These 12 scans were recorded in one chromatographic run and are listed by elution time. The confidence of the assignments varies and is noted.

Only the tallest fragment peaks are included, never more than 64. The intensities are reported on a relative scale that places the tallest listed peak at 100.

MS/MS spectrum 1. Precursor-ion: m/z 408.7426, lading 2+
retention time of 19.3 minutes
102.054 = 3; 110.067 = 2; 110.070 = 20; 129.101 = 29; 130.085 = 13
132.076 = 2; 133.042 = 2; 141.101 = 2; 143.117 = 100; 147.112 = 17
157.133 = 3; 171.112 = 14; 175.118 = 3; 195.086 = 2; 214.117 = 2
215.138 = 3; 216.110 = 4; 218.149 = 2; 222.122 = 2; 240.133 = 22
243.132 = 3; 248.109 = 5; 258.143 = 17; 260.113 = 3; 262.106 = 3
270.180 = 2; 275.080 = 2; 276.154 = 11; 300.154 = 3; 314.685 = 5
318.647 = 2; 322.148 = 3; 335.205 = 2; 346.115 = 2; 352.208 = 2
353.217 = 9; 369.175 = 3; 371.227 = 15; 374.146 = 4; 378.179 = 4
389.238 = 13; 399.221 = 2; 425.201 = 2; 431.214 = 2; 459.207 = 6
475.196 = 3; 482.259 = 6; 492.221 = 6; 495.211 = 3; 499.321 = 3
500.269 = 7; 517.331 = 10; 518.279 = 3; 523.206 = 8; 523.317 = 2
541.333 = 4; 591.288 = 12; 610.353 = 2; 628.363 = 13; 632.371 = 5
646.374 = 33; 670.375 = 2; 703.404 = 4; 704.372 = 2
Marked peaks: y1 +K = 147.112, y2 +E = 276.154, y3 +I = 389.238, y4 +K = 517.331, y5 +E = 646.374, b2 +GI = 171.112, b3 +E = 300.154, b5 +KI = 541.333, b6 +E = 670.375, y1-H2O = 129.101, y1-NH3 = 130.085, y2-H2O = 258.143, y3-H2O = 371.227, y4-H2O = 499.321, y5-H2O = 628.363, y5-H2O++ = 314.685, b5-H2O = 523.317, a2 = 143.117, IE-CO internal = 215.138, IE internal = 243.132, EKIE internal = 500.269, E immonium = 102.054
Proposed peptide: GIEKIEK, 0.80
Probably mixed in: HTM[+15.9949]HIVNC[+57.0215]AK, 3+, precursor 409.53. Ions: y2 = 218.149, y3 = 378.179, y4 = 492.221, b4 = 523.206, y5 = 591.288, y6 = 704.372

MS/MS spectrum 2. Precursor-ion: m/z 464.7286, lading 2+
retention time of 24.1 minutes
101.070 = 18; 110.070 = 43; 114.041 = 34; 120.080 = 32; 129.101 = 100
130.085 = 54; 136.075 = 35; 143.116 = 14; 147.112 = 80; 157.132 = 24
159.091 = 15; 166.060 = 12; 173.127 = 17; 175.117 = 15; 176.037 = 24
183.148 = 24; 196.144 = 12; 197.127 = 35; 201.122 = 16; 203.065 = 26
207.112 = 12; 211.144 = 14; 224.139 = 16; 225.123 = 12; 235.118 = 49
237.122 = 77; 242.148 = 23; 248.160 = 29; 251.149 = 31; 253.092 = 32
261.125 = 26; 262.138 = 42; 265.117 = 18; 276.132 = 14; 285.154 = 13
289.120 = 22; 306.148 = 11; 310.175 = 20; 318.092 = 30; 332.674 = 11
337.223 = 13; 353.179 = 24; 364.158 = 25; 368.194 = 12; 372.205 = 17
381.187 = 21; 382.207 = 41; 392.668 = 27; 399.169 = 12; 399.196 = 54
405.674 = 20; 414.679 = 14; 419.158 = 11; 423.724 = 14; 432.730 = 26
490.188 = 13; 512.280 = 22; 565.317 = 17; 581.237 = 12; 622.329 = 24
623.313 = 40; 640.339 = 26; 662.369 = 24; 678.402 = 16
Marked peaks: nothing assigned
Proposed peptide: unknown

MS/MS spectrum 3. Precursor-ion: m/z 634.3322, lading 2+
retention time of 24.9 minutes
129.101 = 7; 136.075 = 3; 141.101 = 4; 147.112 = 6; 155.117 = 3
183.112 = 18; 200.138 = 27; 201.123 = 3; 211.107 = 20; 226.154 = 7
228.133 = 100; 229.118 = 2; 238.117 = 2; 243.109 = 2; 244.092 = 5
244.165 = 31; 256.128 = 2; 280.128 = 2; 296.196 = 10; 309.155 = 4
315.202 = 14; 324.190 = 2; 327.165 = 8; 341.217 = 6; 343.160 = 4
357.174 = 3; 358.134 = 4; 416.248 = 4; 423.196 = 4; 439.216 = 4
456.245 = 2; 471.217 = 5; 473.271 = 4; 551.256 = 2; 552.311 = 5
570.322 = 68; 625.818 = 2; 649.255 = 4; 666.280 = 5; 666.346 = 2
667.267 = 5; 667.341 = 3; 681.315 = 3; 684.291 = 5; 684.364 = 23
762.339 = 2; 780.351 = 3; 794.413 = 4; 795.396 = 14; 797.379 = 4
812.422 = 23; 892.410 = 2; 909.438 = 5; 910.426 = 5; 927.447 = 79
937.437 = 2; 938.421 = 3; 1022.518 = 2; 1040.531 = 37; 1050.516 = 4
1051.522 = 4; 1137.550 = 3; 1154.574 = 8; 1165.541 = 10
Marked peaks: y1 +K = 147.112, y7 = 927.447, y8 +I = 1040.531, y9 +N = 1154.574, b2 +LN = 228.133, b3 +I = 341.217, y1-H2O = 129.101, y7-H2O = 909.438, y7-NH3 = 910.426, y8-H2O = 1022.518, y9-NH3 = 1137.550, b2-NH3 = 211.107, b3-NH3 = 324.190, a2 = 200.138, parent-NH3++ = 625.818
Proposed peptide: LNIKHEEQEK, 0.60

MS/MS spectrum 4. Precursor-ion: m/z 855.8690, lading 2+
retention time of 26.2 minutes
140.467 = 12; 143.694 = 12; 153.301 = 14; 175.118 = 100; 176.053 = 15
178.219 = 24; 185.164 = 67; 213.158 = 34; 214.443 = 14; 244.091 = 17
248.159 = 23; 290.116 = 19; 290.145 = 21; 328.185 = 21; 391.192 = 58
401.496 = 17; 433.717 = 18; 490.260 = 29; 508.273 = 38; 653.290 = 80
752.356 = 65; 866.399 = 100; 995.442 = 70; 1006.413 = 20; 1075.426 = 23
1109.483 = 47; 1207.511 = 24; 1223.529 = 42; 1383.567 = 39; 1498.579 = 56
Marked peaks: nothing assigned
Proposed peptide: unidentified

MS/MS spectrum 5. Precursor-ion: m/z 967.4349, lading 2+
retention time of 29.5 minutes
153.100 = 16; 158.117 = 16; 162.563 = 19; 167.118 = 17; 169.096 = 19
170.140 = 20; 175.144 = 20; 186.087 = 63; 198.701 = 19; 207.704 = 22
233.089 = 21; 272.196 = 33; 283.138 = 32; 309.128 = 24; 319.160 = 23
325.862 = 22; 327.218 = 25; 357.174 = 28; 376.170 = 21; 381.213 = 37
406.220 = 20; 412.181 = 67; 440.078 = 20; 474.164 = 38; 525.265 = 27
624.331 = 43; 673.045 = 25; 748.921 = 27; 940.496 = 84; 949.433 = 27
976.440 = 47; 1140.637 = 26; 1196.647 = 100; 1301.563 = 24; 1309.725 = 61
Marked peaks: nothing assigned
Proposed peptide: no reliable match

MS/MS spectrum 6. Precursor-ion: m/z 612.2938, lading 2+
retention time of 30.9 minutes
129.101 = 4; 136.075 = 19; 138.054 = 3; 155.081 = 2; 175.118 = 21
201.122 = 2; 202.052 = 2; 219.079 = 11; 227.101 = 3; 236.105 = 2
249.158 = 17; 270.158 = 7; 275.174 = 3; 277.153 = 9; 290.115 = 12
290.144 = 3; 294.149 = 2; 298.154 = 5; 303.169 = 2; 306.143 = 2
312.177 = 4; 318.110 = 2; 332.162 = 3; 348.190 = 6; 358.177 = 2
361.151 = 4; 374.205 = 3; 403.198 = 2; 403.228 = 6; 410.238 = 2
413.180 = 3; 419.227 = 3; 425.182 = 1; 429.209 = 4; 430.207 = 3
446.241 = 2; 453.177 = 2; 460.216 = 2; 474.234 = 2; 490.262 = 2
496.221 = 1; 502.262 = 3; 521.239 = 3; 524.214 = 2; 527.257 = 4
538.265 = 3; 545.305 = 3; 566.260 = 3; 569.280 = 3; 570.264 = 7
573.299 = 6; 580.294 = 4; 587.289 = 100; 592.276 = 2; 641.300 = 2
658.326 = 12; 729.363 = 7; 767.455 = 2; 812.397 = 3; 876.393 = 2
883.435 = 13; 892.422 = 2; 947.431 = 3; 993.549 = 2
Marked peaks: nothing assigned
Proposed peptide: none found

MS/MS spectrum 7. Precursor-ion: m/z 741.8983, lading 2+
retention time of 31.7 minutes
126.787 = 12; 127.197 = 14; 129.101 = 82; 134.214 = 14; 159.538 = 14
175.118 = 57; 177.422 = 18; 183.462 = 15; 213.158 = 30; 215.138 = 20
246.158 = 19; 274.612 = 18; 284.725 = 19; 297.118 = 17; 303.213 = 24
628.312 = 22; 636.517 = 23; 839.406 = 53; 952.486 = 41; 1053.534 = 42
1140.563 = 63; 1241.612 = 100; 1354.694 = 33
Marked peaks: nothing assigned
Proposed peptide: unidentified

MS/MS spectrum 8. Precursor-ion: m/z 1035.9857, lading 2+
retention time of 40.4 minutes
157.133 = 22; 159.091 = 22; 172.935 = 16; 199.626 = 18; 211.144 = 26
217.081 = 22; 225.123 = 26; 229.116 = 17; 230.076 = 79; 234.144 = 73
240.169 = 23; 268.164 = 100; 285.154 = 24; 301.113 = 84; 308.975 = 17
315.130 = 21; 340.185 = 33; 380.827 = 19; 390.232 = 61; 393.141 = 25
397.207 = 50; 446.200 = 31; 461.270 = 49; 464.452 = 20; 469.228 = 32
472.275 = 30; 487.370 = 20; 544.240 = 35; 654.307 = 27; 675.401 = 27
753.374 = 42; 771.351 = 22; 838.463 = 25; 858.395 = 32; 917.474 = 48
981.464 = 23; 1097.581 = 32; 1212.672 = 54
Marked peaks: y4 = 472.275, y8 = 917.474, b2 +DN = 230.076, b3 +A = 301.113
Proposed peptide: DNAVASGFTYQPSFNPLDK, 0.60
Probably mixed in: VNETTWELTGTYTIAGVSK, 2+, precursor 1035.52. Ions: y2 = 234.144, y4 = 390.232, y5 = 461.270, y7 = 675.401, y8 = 838.463, y11 = 1097.581

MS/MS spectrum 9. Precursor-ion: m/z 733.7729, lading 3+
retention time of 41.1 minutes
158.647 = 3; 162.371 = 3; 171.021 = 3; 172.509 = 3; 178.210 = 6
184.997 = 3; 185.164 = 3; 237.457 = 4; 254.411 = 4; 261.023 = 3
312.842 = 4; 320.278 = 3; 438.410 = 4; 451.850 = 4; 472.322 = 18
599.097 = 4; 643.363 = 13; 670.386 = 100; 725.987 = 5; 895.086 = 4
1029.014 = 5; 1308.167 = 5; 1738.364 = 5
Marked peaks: nothing assigned
Proposed peptide: no confident match

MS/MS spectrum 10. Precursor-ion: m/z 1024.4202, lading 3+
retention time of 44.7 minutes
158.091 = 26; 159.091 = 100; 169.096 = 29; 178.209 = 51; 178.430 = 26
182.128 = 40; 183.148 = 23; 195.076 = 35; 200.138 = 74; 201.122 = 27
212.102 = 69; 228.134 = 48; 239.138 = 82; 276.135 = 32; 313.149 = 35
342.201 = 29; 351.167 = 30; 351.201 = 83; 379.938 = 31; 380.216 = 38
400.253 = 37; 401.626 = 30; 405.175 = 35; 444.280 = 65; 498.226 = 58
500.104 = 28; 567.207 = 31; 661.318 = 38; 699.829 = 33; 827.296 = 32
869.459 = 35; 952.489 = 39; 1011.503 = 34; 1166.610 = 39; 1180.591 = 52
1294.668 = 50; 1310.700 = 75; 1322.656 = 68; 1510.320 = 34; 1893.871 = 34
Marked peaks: nothing assigned
Proposed peptide: unknown

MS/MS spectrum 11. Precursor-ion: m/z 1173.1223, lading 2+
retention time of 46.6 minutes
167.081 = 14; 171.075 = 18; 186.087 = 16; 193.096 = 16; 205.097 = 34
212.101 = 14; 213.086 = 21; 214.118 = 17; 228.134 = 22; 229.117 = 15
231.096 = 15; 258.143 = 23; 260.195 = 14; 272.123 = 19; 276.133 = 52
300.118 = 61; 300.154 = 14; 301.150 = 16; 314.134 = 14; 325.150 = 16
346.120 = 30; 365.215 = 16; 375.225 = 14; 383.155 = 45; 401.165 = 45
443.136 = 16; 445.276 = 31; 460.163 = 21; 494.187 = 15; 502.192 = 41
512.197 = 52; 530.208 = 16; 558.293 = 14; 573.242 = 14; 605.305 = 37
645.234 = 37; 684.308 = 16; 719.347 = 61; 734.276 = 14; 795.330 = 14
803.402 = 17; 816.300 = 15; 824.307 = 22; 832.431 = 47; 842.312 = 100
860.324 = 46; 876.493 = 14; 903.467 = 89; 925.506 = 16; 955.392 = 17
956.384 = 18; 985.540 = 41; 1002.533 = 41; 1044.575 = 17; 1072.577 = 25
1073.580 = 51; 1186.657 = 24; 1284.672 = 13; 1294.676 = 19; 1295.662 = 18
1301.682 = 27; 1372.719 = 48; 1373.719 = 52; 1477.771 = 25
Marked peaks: nothing assigned
Proposed peptide: none found

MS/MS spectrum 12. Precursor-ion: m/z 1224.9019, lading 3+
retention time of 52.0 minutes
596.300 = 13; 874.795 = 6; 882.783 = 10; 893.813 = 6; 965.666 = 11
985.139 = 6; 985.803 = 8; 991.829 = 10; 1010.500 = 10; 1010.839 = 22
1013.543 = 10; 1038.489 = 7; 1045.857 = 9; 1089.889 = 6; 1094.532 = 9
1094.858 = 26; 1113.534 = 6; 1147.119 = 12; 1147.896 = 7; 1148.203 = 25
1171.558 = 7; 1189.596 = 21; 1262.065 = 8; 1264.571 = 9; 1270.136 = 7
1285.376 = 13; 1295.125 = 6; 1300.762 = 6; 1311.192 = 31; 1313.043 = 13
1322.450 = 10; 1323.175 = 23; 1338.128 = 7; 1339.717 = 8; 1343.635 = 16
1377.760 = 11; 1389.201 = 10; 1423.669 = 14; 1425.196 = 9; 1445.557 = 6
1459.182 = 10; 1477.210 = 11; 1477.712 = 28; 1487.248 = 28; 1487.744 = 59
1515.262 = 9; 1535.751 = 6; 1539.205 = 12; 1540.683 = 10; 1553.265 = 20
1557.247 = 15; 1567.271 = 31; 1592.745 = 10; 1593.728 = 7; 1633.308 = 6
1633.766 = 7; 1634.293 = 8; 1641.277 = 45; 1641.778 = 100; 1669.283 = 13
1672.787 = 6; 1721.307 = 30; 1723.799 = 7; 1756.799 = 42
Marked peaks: nothing assigned
Proposed peptide: not identified

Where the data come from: Sample species: Flavobacterium johnsoniae UW101. Sample details: strain: UW101; material: soluble fraction; extract: SDS-PAGE gel bands, trypsin digest. The proteins had been digested by trypsin. The spectra were recorded on Orbitrap Fusion Lumos.